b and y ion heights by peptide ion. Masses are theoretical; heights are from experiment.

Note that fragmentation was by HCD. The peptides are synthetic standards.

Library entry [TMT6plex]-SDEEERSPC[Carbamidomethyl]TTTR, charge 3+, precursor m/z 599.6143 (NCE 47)
175.119 86 y1
276.167 13 y2
317.202 14 b1
368.176 6 y6++
377.214 14 y3
432.229 100 b2
478.262 24 y4
488.233 22 b6++
489.743 11 y8++
531.749 12 b7++
554.264 9 y9++
561.272 71 b3
618.786 3 y10++
638.293 32 y5
660.290 7 b9++
683.307 7 y11++
690.314 59 b4
735.345 59 y6
761.338 4 b11++
811.862 4 b12++
819.357 24 b5
822.377 37 y7

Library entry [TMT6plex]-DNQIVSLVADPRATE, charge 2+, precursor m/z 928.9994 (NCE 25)
573.299 100 y5
700.383 2 b4
799.451 4 b5
1098.636 2 b8
1284.700 25 b10

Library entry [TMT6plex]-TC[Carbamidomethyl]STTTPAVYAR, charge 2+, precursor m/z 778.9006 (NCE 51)
175.119 100 y1
246.156 13 y2
331.218 35 b1
409.219 13 y3
491.249 40 b2
508.288 5 y4
578.281 30 b3
676.378 14 y6
679.328 35 b4
780.376 25 b5
881.424 15 b6
1049.513 4 b8

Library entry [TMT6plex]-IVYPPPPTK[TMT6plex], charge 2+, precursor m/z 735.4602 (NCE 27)
336.218 4 y4++
343.254 34 b1
376.276 5 y1
384.744 5 y5++
433.271 27 y6++
442.323 53 b2
514.803 2 y7++
574.376 4 y3
605.386 100 b3
671.429 17 y4
702.439 6 b4
768.482 18 y5
865.534 48 y6
1028.598 7 y7
1127.666 4 y8

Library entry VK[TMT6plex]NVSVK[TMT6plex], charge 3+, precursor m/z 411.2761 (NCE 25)
229.170 2 b2++
286.192 21 b3++
335.726 4 b4++
376.276 37 y1
379.242 4 b5++
457.334 26 b2
475.344 25 y2
562.376 100 y3
566.876 4 y6++
571.377 47 b3
661.445 3 y4
670.445 2 b4
775.488 1 y5

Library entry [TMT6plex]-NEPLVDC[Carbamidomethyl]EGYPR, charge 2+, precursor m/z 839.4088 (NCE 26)
175.119 5 y1
272.172 12 y2
344.213 26 b1
435.235 3 y3
473.256 100 b2
492.257 41 y4
570.308 4 b3
603.285 2 y10++
621.299 3 y5
683.393 12 b4
781.330 90 y6
782.461 15 b5
896.357 12 y7
897.488 74 b6
995.425 8 y8
1057.519 3 b7
1108.509 3 y9
1186.561 24 b8
1205.562 88 y10
1243.583 12 b9
1334.604 15 y11
1406.646 20 b10
1503.699 4 b11

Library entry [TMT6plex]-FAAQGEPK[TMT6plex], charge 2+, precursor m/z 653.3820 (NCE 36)
376.276 13 y1
377.239 36 b1
448.276 30 b2
473.328 100 y2
519.313 23 b3
602.371 4 y3
647.371 23 b4
659.393 25 y4
704.393 13 b5
787.451 14 y5
833.435 56 b6
858.488 20 y6
929.525 21 y7

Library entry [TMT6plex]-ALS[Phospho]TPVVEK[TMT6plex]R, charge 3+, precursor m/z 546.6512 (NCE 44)
175.119 100 y1
266.692 76 y2++
301.207 77 b1
380.748 6 y4++
414.291 35 b2
478.808 33 y6++
529.332 7 y7++
532.377 18 y2
661.419 7 y3
760.488 13 y4
859.556 6 y5
956.609 29 y6

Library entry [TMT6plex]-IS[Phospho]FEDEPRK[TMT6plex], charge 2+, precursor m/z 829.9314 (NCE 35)
343.254 32 b1
376.276 40 y1
379.740 9 y4++
437.253 5 y5++
510.253 3 b2
532.377 2 y2
575.309 8 y7++
629.430 100 y3
758.472 45 y4
873.499 7 y5
901.391 4 b5
1002.542 2 y6
1149.610 7 y7

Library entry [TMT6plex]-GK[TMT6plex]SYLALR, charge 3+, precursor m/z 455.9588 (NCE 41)
175.119 100 y1
287.192 6 b1
288.203 7 y2
322.728 4 b2++
359.240 10 y3
366.244 25 b3++
447.776 90 b4++
472.324 10 y4
504.318 62 b5++
539.837 30 b6++
540.342 17 y7++
635.388 11 y5
722.420 11 y6
731.482 2 b3
894.545 7 b4
1007.629 4 b5

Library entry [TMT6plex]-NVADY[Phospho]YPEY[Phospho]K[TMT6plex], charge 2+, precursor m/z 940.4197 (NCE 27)
344.213 41 b1
376.276 31 y1
443.282 79 b2
514.319 38 b3
619.305 40 y2
629.346 100 b4
845.401 88 y4
872.375 39 b5
1008.464 34 y5
1035.439 61 b6
1251.494 46 y6
1261.534 18 b8
1366.521 20 y7
1437.558 37 y8
1504.564 12 b9
1536.626 10 y9